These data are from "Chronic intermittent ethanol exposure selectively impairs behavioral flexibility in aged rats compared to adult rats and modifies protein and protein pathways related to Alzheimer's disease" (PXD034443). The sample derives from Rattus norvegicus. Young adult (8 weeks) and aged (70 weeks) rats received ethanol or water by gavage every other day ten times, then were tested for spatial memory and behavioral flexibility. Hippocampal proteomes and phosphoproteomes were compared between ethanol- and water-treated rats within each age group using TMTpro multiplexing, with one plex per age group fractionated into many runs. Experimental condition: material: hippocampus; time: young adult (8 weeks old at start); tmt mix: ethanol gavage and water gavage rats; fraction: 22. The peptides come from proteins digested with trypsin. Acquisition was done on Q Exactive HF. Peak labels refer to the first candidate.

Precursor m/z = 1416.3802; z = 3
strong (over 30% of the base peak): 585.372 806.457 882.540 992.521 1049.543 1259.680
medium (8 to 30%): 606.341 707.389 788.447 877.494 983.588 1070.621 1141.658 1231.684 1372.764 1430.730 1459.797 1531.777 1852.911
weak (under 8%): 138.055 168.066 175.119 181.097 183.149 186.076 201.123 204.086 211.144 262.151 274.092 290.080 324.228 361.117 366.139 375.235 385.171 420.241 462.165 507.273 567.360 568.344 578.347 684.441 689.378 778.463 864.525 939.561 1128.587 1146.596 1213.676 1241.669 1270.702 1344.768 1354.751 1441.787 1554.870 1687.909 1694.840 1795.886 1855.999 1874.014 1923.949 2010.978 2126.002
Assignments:
175.119  y1 +R
262.151  y2 +S
375.235  y3 +L
585.372  y5 +PL
684.441  y6 +V
882.540  y8 +PT
983.588  y9 +T
1070.621  y10 +S
1141.658  y11 +A
1270.702  y12 +E
1430.730  y13 +C[Carbamidomethyl]
1531.777  y14 +T
1694.840  y15 +Y
1795.886  y16 +T
1852.911  y17 +G
1923.949  y18 +A
2010.978  y19 +S
2126.002  y20 +D
420.241  b1 +[TMTpro]-D
507.273  b2 +S
606.341  b3 +V
707.389  b4 +T
806.457  b5 +V
877.494  b6 +A
992.521  b7 +D
1049.543  b8 +G
1146.596  b9 +P
1259.680  b10 +I
1372.764  b11 +L
1459.797  b12 +S
1687.909  b14 +LD
1874.014  b16 +SV
567.360  y5-H2O
568.344  y5-NH3
864.525  y8-H2O
689.378  b4-H2O
788.447  b5-H2O
1128.587  b9-H2O
1241.669  b10-H2O
1354.751  b11-H2O
1441.787  b12-H2O
1554.870  b13-H2O
1855.999  b16-H2O
578.347  a3
778.463  a5
1231.684  a10
1344.768  a11
183.149  PI-CO internal
201.123  VT internal
211.144  PI internal
290.080  C[Carbamidomethyl]E internal
324.228  PIL internal
361.117  C[Carbamidomethyl]EA internal
462.165  TC[Carbamidomethyl]EA internal
Plausible peptides:
  [TMTpro]-DSVTVADGPILSLDSVTFDSAGTYTC[Carbamidomethyl]EASTPTVPLLSR	99%
Modified residues: a TMTpro tag on the N-terminus and carbamidomethylation on C26
Formula: C178[13C]7H297N43[15N]2O66S
Mass error: +0.6 ppm
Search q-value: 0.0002
Protein: Basal cell adhesion molecule (Bcam, Q9ESS6)
Taxon: Rattus norvegicus